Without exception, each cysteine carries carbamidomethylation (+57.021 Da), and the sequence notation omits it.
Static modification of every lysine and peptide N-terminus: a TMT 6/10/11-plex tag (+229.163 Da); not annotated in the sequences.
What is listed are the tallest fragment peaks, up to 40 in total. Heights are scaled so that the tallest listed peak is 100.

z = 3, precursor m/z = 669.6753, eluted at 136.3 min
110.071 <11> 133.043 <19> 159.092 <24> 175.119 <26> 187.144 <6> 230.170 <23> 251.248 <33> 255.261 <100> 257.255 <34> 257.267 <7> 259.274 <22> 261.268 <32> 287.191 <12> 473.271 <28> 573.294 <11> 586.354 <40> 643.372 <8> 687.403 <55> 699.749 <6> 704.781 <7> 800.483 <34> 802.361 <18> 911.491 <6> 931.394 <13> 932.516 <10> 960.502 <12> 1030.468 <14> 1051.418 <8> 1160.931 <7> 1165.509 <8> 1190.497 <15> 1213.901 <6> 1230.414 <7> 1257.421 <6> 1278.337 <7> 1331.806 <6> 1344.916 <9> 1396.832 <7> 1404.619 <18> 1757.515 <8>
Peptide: GWLTLCVENDVCRR - 99%
Modified residues: only the fixed ones
Chemical formula: C82[13C]4H140N25[15N]O25S2
Matched intensity: 44%
Backbone bonds with an ion: 6 of 13
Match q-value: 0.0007
Protein's organism: Mytilus galloprovincialis
Neutral mass: 2006.004 Da
Order not fixed by the main ion series: C6-R13
Assigned peaks:
| m/z | ion |
|---|---|
| 133.043 | immonium C(cam) |
| 159.092 | immonium W |
| 175.119 | y1 |
| 230.170 | cleaved tag |
| 287.191 | b1 |
| 473.271 | b2 |
| 573.294 | y4-NH3 |
| 586.354 | b3 |
| 687.403 | b4 |
| 800.483 | b5 |
| 802.361 | y6-NH3 |
| 1030.468 | y8-NH3 |
| 1190.497 | y9-NH3 |

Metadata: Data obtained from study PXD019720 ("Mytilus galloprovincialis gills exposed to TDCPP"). Organism(s): Mytilus galloprovincialis. Conditions of this sample: run type: fraction series; material: gills; mixed conditions: control, solvent control (acetone) and TDCPP 10 µg/L at 7 and 28 days; extract: high pH reversed-phase peptide fraction; fraction: fraction 7. Protease: trypsin. The measurements were made on LTQ Orbitrap Elite.